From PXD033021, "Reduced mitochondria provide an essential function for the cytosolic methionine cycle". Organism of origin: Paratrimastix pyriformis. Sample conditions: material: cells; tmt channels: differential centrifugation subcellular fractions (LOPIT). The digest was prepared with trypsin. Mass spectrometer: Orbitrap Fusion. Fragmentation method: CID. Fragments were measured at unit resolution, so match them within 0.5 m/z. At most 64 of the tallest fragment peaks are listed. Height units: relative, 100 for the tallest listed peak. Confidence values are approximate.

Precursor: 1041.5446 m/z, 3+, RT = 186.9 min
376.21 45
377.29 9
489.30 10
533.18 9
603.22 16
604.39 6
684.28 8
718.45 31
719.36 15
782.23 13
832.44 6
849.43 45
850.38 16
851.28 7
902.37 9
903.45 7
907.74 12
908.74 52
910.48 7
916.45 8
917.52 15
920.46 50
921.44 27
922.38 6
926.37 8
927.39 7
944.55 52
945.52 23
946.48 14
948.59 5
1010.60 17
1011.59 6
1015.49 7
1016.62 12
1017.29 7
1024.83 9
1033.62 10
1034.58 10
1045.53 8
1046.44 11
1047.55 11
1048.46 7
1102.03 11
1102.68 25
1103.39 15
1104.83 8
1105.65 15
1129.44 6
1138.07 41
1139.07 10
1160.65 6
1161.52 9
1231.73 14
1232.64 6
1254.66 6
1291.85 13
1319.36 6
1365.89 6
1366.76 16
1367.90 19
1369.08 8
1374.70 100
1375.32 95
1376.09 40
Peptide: [+229.1629]-STDFTYVPLISDTYWAIAMDNIK[+229.1629]
Posterior probability: 0.99
Formula: C139[13C]8H222N28[15N]2O42S; Error: +1.0 ppm; Cleavages seen: 11 of 22; Species: Paratrimastix pyriformis; Stretches of unproven order: S1-D3, F4-Y6, V7-I10, S11-W15
Peaks accounted for:
- 376.21: y1
- 377.29: y1 isotope
- 489.30: y2
- 533.18: b3
- 603.22: y3
- 604.39: y3 isotope
- 718.45: y4
- 719.36: y4 isotope
- 832.44: y5-NH3
- 849.43: y5
- 850.38: y5 isotope
- 902.37: y6-H2O
- 920.46: y6
- 921.44: y6 isotope
- 926.37: b6-H2O or y14-H2O²⁺
- 944.55: b6
- 945.52: b6 isotope
- 1016.62: y7-NH3
- 1033.62: y7
- 1045.53: b16²⁺
- 1102.03: b17²⁺
- 1104.83: y8
- 1138.07: b18²⁺
- 1366.76: b10